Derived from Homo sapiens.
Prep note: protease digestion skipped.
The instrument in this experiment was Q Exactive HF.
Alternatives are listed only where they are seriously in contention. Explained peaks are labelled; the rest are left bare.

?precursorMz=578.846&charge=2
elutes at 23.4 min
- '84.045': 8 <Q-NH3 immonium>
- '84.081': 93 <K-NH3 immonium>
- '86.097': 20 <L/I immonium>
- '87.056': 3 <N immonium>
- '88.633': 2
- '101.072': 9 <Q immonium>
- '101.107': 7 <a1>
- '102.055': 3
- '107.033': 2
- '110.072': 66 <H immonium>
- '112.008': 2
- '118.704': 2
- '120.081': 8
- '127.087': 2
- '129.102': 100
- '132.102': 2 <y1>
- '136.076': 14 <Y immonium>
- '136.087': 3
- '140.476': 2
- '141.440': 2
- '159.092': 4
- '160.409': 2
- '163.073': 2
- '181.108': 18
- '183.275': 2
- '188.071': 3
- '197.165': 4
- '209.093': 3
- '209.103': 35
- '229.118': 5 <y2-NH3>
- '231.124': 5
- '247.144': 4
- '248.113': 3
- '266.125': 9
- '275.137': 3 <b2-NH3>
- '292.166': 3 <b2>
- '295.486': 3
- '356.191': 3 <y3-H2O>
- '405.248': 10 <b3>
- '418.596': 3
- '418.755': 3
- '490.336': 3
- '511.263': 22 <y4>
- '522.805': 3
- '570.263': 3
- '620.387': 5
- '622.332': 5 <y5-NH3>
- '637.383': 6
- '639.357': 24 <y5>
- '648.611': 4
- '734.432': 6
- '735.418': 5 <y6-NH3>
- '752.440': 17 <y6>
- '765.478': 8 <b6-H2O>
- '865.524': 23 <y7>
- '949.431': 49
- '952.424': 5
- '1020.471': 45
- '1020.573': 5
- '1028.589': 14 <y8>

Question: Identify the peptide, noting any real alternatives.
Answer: KYLIKHQNI
Reliability: near certain, 99%
Close rivals: -

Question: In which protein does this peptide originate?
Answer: Zinc finger protein OZF (ZNF146, Q15072), residues 169 to 177.

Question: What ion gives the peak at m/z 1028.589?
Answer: The ion at m/z 1028.589 is y8, corresponding to the last 8 residues (YLIKHQNI), charge 1+.